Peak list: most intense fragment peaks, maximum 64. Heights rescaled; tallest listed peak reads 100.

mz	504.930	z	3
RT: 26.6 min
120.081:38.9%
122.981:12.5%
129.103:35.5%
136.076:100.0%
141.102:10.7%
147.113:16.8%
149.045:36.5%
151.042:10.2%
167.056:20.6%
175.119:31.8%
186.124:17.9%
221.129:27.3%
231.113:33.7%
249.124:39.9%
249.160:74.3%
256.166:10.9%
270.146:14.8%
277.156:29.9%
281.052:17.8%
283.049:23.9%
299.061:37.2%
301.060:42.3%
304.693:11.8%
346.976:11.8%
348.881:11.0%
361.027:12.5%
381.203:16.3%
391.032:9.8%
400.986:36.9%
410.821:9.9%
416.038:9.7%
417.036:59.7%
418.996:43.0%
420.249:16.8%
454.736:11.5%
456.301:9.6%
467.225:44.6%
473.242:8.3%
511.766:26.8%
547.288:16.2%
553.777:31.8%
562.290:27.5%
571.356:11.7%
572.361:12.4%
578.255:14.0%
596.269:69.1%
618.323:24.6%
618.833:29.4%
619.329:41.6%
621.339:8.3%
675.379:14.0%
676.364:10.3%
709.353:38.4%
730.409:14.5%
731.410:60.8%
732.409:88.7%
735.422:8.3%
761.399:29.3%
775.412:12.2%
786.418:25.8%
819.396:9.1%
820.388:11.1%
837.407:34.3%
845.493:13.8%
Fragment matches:
175.119  y1 +R
467.225  y3 +YE
596.269  y4 +E
709.353  y5 +I
837.407  y6 +Q
511.766  y7++ +K[+57.0215]
562.290  y8++ +T
618.833  y9++ +L
676.364  b5
578.255  y4-H2O
819.396  y6-H2O
820.388  y6-NH3
553.777  y8-NH3++
473.242  b4-H2O
786.418  b6-H2O
249.124  a2
120.081  imm. F
136.076  imm. Y
Proposed peptide: EFLTK[+57.0215]QIEYER (confidence 90%)
Calculated mass: 1511.7620 Da | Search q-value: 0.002 | Organism: Homo sapiens | Measured neutral mass: 1511.768 Da

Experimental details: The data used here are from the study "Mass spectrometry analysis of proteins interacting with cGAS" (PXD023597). Species sampled: Homo sapiens. Conditions of this sample: strain: HEK293A; material: cell lysate immunoprecipitate; extract: S-protein agarose pull-down, SDS-PAGE gel slices, trypsin digest. Enzymatic digestion was performed using trypsin. Instrument: LTQ Orbitrap Elite, HCD.